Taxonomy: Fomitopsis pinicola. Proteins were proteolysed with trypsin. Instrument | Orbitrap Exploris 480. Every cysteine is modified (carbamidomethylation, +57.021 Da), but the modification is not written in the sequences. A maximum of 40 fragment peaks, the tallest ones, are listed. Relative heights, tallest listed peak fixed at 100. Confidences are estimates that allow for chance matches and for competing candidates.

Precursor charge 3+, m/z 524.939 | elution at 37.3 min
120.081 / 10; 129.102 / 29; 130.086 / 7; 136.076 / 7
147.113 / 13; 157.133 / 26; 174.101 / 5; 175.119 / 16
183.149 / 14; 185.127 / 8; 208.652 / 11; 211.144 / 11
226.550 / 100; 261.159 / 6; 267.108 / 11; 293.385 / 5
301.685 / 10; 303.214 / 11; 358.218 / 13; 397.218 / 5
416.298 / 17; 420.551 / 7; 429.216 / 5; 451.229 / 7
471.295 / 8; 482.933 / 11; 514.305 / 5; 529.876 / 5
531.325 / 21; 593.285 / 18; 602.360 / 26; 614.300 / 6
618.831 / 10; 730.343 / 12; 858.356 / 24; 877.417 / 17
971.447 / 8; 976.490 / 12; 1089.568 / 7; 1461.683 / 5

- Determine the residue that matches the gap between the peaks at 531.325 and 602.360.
  The two peaks differ by 71.035; this matches alanine (A), residue mass 71.037.

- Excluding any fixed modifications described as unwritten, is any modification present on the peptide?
  No, none.

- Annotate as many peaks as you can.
  - 175.12: y1
- 303.21: y2
- 416.30: y3
- 208.65: y3(2+)
- 531.33: y4
- 602.36: y5
- 301.69: y5(2+)
- 420.55: y10(3+)
- 185.13: b2
- 451.23: b4
- 614.30: b5
- 858.36: b7
- 971.45: b8
- 514.31: y4-NH3
- 157.13: a2
- 136.08: imm Y

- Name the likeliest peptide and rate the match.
  ALEHYEDLADIKR (99%)
Probably mixed in: KPLFLVFHGGSGSTK [z=3] - y1 147.11, y7 593.29, y8 730.34, y9 877.42, y10 976.49, y11 1089.57